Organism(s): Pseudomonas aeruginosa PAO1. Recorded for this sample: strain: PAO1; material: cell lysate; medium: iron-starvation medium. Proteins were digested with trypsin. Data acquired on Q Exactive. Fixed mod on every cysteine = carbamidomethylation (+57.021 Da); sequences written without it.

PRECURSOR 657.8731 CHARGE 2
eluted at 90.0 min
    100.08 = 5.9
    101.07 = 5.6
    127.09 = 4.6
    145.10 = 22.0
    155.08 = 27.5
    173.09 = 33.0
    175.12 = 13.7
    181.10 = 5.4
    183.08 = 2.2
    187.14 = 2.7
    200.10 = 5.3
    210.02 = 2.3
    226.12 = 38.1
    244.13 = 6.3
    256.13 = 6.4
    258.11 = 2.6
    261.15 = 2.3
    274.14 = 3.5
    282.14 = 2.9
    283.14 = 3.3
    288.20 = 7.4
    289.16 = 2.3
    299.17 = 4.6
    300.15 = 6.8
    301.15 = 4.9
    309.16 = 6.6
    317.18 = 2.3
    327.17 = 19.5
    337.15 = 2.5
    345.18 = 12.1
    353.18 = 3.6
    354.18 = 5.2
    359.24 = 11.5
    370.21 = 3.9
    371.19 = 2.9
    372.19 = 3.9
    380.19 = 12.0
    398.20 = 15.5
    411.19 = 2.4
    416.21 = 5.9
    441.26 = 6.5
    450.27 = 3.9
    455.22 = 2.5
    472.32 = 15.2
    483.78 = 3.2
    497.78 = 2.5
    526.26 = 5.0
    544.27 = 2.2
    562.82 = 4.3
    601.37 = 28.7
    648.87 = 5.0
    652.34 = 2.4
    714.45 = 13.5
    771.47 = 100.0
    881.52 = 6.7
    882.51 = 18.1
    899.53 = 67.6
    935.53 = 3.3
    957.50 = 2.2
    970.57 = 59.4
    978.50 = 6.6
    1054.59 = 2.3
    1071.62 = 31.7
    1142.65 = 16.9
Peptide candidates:
  ATATAQGIELALR: 0.99
Mods: none
Mass error: +1.0 ppm
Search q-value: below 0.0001
Protein match: L-ornithine N(5)-monooxygenase (pvdA, Q51548)
Taxon: Pseudomonas aeruginosa
Measured neutral mass: 1313.732 Da
Order not fixed by the main ion series: A1-T2
Ion assignments: Imm-Q = 101.07, a2+ = 145.10, b2-H2O+ = 155.08, b2+ = 173.09, y1+ = 175.12, internal-AQ = 200.10, b3-H2O+ = 226.12, b3+ = 244.13, internal-TAT-H2O = 256.13, internal-TAT = 274.14, internal-GIE-H2O = 282.14, internal-TAQ-H2O = 283.14, y2+ = 288.20, internal-QGI = 299.17, internal-GIE = 300.15, internal-TAQ = 301.15, a4+ = 317.18, b4-H2O+ = 327.17, b4+ = 345.18, y3+ = 359.24, internal-AQGI = 370.21, internal-ATAQ = 372.19, b5-H2O+ = 398.20, b5+ = 416.21, y8-H2O++ = 441.26, y8++ = 450.27, y4+ = 472.32, b6-H2O+ = 526.26, b6+ = 544.27, y11-H2O++ = 562.82, y5+ = 601.37, parent-H2O++ = 648.87, y6+ = 714.45, y7+ = 771.47, y8-H2O+ = 881.52, y8-NH3+ = 882.51, y8+ = 899.53, y9+ = 970.57, y10-NH3+ = 1054.59, y10+ = 1071.62, y11+ = 1142.65